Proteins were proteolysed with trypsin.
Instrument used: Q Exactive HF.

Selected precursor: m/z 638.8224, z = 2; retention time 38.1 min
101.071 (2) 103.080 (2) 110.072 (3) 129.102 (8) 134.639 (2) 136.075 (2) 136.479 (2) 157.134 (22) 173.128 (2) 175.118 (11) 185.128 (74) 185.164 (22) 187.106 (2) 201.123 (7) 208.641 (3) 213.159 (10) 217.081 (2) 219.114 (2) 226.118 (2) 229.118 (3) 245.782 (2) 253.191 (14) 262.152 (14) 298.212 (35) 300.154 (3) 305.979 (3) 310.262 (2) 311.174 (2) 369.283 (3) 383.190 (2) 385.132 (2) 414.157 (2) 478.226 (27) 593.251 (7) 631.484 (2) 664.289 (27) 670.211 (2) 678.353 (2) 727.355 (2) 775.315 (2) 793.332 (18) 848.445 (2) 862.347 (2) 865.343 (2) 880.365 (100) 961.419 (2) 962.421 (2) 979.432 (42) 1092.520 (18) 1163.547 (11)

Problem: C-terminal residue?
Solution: Residue: arginine (R).

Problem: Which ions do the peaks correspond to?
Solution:
ion	m/z
a2	157.13
y1	175.12
b2	185.13
int LV-CO	185.16
int VS	187.11
int LV	213.16
int SE	217.08
y2	262.15
b3	298.21
y4	478.23
y5	593.25
y6	664.29
y7-H2O	775.32
y7	793.33
y8-H2O	862.35
y8	880.37
y9-H2O	961.42
y9	979.43
y10	1092.52
y11	1163.55

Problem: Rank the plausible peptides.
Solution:
- IALVSEADSESR: 99%

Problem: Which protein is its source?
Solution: Mechanosensitive cation channel TMEM63A (TMEM63A, O94886), residues 81 to 92.

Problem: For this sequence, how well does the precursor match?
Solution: The m/z calculates to 638.8226, so the error is -0.3 ppm.

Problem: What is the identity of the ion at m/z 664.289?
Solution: m/z 664.289 is y6: the last 6 residues (ADSESR), charge 1+.